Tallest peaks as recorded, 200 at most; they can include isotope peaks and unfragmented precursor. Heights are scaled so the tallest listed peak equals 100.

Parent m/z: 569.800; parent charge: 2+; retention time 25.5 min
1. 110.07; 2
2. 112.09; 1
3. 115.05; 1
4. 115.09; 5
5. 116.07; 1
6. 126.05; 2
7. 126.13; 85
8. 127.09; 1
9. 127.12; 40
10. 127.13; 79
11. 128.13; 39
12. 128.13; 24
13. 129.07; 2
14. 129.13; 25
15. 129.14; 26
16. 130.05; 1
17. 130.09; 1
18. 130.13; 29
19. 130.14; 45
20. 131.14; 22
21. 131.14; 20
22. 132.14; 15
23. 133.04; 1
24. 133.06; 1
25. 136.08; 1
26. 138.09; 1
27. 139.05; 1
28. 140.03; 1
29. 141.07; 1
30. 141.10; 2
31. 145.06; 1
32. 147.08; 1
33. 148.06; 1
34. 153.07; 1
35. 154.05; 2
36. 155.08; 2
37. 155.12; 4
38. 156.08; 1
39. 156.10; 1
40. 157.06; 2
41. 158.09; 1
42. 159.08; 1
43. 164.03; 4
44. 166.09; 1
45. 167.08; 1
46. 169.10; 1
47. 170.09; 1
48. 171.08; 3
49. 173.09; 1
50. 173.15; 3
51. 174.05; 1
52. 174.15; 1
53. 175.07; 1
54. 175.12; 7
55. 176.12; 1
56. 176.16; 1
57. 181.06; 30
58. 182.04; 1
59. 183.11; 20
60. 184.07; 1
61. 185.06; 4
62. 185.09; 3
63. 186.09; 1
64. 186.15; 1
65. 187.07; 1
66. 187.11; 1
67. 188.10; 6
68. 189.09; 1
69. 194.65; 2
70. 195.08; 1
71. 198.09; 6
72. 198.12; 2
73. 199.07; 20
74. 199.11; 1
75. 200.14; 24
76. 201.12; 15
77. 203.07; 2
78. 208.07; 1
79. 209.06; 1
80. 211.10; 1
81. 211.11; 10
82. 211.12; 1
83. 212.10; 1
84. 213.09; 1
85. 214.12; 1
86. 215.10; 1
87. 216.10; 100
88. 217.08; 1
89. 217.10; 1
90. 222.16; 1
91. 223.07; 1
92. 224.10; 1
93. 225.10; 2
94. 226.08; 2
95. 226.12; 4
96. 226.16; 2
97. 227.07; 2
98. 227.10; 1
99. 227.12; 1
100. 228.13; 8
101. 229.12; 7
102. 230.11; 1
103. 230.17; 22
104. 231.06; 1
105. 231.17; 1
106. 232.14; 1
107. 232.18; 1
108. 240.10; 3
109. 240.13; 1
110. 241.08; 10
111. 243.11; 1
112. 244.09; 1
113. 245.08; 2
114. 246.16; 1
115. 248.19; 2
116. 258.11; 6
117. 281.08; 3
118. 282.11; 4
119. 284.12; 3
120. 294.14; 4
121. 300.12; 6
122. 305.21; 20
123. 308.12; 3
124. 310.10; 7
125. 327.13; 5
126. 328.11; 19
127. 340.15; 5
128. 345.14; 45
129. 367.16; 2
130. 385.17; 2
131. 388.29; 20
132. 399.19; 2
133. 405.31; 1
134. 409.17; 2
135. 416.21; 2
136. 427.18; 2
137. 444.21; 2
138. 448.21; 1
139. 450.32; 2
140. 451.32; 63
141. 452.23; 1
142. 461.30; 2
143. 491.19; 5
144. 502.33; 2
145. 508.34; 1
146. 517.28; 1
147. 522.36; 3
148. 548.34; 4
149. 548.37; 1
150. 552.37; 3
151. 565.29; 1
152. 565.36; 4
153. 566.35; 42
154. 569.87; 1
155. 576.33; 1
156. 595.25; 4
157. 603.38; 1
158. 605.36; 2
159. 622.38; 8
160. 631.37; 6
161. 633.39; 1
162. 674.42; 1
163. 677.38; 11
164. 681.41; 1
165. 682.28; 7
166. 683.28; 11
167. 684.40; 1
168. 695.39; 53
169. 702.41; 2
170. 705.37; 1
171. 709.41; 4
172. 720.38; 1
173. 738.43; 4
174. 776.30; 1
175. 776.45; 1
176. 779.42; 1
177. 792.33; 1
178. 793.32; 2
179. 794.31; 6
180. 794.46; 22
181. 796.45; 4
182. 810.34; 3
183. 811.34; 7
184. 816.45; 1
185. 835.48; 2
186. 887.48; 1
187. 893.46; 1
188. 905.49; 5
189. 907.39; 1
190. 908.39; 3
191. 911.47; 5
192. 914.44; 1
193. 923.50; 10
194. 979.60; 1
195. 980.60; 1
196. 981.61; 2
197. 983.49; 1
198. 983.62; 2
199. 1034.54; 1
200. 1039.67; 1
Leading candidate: SQEVEDK[+304.2071] (98%)
Chemical formula: C41[13C]7H80N10[15N]2O19; Theoretical neutral mass: 1137.5838 Da; Bonds covered: 5 of 6; Observed mass: 1137.585 Da; Residues the ladder does not order: S1-Q2
Fragment assignments:
126.13 → reporter
127.12 → reporter
127.13 → reporter
128.13 → reporter
128.13 → reporter
129.13 → reporter
129.14 → reporter
130.13 → reporter
130.14 → reporter
131.14 → reporter
131.14 → reporter
132.14 → reporter
188.10 → a2
198.09 → b2-H2O
199.07 → b2-NH3
201.12 → int(EV-CO)
211.11 → int(EV-H2O)
216.10 → b2
217.08 → int(ED-CO)
217.10 → b2 iso1
227.07 → int(ED-H2O)
229.12 → int(EV)
230.11 → int(QE-CO)
240.10 → int(QE-H2O)
245.08 → int(ED)
258.11 → int(QE)
305.21 → intact tag
327.13 → b3-H2O
328.11 → b3-NH3
345.14 → b3
416.21 → a4
427.18 → b4-NH3
444.21 → b4
451.32 → y1
517.28 → y6-H2O 2+
548.34 → y2-H2O
566.35 → y2
677.38 → y3-H2O
695.39 → y3
776.45 → y4-H2O
794.46 → y4
905.49 → y5-H2O
923.50 → y5
1034.54 → y6-NH3

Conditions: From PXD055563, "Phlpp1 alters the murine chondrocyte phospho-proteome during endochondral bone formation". The analysed material came from Mus musculus. The sample: material: chondrocytes; extract: total protein (unenriched); fraction: 11. Digestion protease: trypsin. Acquired on Orbitrap Fusion Lumos.